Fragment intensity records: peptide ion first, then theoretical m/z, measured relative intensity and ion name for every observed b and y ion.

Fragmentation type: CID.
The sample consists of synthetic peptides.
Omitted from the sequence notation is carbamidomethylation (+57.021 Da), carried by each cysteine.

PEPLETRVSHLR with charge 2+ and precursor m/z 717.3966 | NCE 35
1259.674 Th / 8 b11,
1207.691 Th / 1 y10,
1146.590 Th / 2 b10,
1110.638 Th / 1 y9,
1009.531 Th / 1 b9,
997.554 Th / 1 y8,
922.499 Th / 2 b8,
868.511 Th / 5 y7,
823.431 Th / 2 b7,
767.464 Th / 1 y6,
667.330 Th / 3 b6,
630.341 Th / 3 b11^2+,
611.362 Th / 6 y5,
604.349 Th / 100 y10^2+,
573.799 Th / 2 b10^2+,
566.282 Th / 3 b5,
555.823 Th / 1 y9^2+,
512.294 Th / 4 y4,
505.269 Th / 2 b9^2+,
499.281 Th / 1 y8^2+,
437.239 Th / 2 b4,
434.759 Th / 9 y7^2+,
425.262 Th / 2 y3,
412.219 Th / 1 b7^2+,
384.235 Th / 1 y6^2+,
324.155 Th / 1 b3,
288.203 Th / 1 y2,
227.103 Th / 2 b2

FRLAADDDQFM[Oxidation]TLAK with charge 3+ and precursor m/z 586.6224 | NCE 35
1427.626 Th / 1 b12,
1341.599 Th / 1 y12,
1270.562 Th / 1 y11,
1199.525 Th / 1 y10,
1179.543 Th / 1 b10,
1084.498 Th / 1 y9,
1032.474 Th / 11 b9,
969.471 Th / 3 y8,
904.416 Th / 15 b8,
854.444 Th / 14 y7,
806.377 Th / 78 b14^2+,
789.389 Th / 27 b7,
770.859 Th / 51 b13^2+,
726.385 Th / 100 y6,
714.317 Th / 16 b12^2+,
674.362 Th / 19 b6,
671.303 Th / 3 y12^2+,
663.793 Th / 34 b11^2+,
635.785 Th / 4 y11^2+,
600.266 Th / 5 y10^2+,
590.275 Th / 12 b10^2+,
579.317 Th / 22 y5,
559.335 Th / 25 b5,
542.753 Th / 9 y9^2+,
516.741 Th / 73 b9^2+,
488.298 Th / 14 b4,
485.239 Th / 16 y8^2+,
452.712 Th / 49 b8^2+,
432.282 Th / 31 y4,
417.261 Th / 5 b3,
395.198 Th / 8 b7^2+,
363.696 Th / 23 y6^2+,
337.685 Th / 3 b6^2+,
331.234 Th / 7 y3,
304.177 Th / 4 b2,
290.162 Th / 1 y5^2+,
280.171 Th / 1 b5^2+,
218.150 Th / 16 y2,
209.134 Th / 1 b3^2+,
166.121 Th / 1 y3^2+

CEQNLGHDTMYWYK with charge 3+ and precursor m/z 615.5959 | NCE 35
1535.604 Th / 1 b12,
1349.525 Th / 3 b11,
1313.598 Th / 1 y10,
1200.514 Th / 5 y9,
1186.462 Th / 1 b10,
1143.493 Th / 2 y8,
1055.421 Th / 3 b9,
1006.434 Th / 25 y7,
954.373 Th / 2 b8,
891.407 Th / 29 y6,
849.837 Th / 9 b13^2+,
842.875 Th / 18 y13^2+,
839.346 Th / 4 b7,
790.359 Th / 15 y5,
778.354 Th / 100 y12^2+,
768.306 Th / 13 b12^2+,
714.324 Th / 65 y11^2+,
702.288 Th / 8 b6,
675.266 Th / 6 b11^2+,
659.319 Th / 30 y4,
657.303 Th / 26 y10^2+,
645.266 Th / 7 b5,
600.761 Th / 78 y9^2+,
593.734 Th / 27 b10^2+,
572.250 Th / 49 y8^2+,
532.182 Th / 8 b4,
528.214 Th / 24 b9^2+,
496.255 Th / 15 y3,
477.690 Th / 14 b8^2+,
446.207 Th / 2 y6^2+,
420.177 Th / 10 b7^2+,
418.139 Th / 12 b3,
330.163 Th / 4 y4^2+,
310.176 Th / 12 y2,
290.081 Th / 22 b2

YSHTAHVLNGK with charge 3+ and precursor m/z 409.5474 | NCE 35
839.473 Th / 4 y8,
796.374 Th / 2 b7,
738.426 Th / 5 y7,
697.305 Th / 10 b6,
667.389 Th / 3 y6,
560.246 Th / 1 b5,
540.765 Th / 9 b10^2+,
532.286 Th / 79 y10^2+,
530.330 Th / 31 y5,
512.254 Th / 8 b9^2+,
489.209 Th / 100 b4,
488.770 Th / 100 y9^2+,
455.233 Th / 4 b8^2+,
431.261 Th / 33 y4,
420.240 Th / 15 y8^2+,
388.162 Th / 42 b3,
369.716 Th / 12 y7^2+,
349.156 Th / 61 b6^2+,
334.198 Th / 14 y6^2+,
318.177 Th / 11 y3,
265.668 Th / 9 y5^2+,
251.103 Th / 15 b2,
245.108 Th / 1 b4^2+,
216.134 Th / 1 y4^2+,
204.134 Th / 3 y2,
147.113 Th / 3 y1